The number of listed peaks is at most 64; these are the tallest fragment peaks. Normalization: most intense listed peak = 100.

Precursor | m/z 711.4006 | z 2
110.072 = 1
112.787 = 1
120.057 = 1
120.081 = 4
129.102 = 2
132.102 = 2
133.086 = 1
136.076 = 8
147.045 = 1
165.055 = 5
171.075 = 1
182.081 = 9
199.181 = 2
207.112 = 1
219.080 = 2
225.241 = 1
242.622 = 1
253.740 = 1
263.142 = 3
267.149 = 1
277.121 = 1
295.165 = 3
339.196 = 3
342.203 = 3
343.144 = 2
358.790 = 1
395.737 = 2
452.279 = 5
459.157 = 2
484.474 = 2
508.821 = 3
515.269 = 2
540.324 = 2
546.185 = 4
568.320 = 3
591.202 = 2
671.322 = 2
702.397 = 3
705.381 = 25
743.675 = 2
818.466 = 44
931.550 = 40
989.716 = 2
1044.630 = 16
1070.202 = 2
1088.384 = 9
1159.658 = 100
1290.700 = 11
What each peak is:
132.102: y1 +L
263.142: y2 +M
568.320: b5
705.381: b6 +H
818.466: b7 +L
931.550: b8 +L
1044.630: b9 +L
1159.658: b10 +D
1290.700: b11 +M
540.324: a5
702.397: prec-18^2+
342.203: internal LLD
110.072: imm. H
Peptide: SPRQVHLLLDML [99%]
Modifications: none | Theoretical neutral mass: 1420.7861 Da | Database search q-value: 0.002 | Source protein: Autophagy-related protein 2 homolog B (ATG2B, Q96BY7) | Position in protein: 323-334 | Taxon: Homo sapiens

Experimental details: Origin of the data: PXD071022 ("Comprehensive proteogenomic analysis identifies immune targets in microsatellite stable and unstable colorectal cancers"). The biological source of the sample is Homo sapiens. The sample: material: primary tumor tissue (colon); clinical group: colorectal adenocarcinoma; extract: HLA class I peptides (W6/32 immunoprecipitation). Digestion: none; peptides measured without protease treatment. Measured on Orbitrap Ascend.